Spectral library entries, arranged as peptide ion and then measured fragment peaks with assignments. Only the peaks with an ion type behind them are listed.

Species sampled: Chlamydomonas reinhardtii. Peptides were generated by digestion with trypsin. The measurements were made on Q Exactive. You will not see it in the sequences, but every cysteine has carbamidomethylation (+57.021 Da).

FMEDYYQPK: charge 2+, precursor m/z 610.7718
(813.3830 100) [y6];
(698.3510 84) [y5];
(372.2260 75) [y3];
(535.2890 52) [y4];
(942.4230 41) [y7];
(601.7620 37) [precursor-H2O++];
(251.1230 34) [a2];
(796.3600 31) [y6-NH3];
(924.4070 23) [y7-H2O];
(925.3980 22) [y7-NH3];
(279.1200 16) [b2]
Reliability: almost certain